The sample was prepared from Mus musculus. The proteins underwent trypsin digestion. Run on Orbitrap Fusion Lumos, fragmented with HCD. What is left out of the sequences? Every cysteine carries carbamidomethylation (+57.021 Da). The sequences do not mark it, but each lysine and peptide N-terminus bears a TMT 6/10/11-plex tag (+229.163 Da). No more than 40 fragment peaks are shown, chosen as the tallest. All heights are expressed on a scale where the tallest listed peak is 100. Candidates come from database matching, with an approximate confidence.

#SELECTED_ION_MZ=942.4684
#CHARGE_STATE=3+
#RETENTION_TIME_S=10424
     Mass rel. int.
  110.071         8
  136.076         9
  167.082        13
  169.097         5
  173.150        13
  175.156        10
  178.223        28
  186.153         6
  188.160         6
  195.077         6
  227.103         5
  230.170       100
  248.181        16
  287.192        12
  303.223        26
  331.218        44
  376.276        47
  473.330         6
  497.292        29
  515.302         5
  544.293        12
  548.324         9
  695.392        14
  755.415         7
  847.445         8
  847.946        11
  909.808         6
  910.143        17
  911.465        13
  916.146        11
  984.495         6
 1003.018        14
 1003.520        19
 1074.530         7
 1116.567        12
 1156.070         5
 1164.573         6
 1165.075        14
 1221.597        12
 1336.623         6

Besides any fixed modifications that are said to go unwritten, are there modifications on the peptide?
Yes. Modification entry: phosphorylation on S3.

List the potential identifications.
TPS(ph)PEPVDKDFYSEFGDK, near certain, 99%

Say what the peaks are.
- whole tag, 230.170
- y1, 376.276
- b1, 331.218
- b3-98, 497.292
- a1, 303.223
- y13^2 isotope, 1003.520
- precursor-98^3 isotope, 910.143
- y13^2, 1003.018
- y4, 695.392
- y6, 911.465
- y8, 1221.597
- y10^2 isotope, 847.946
- y3, 548.324
- Y immonium, 136.076
- y10^2, 847.445
- y7, 1074.530
- y9, 1336.623
- precursor-98^3, 909.808
- PE internal, 227.103

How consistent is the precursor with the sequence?
Calculation gives m/z 942.4678, hence an error of +0.6 ppm.

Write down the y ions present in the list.
y1, y3, y4, y6, y7, y8, y9, y10 and y13.

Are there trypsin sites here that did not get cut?
The sequence shows 1: after K9.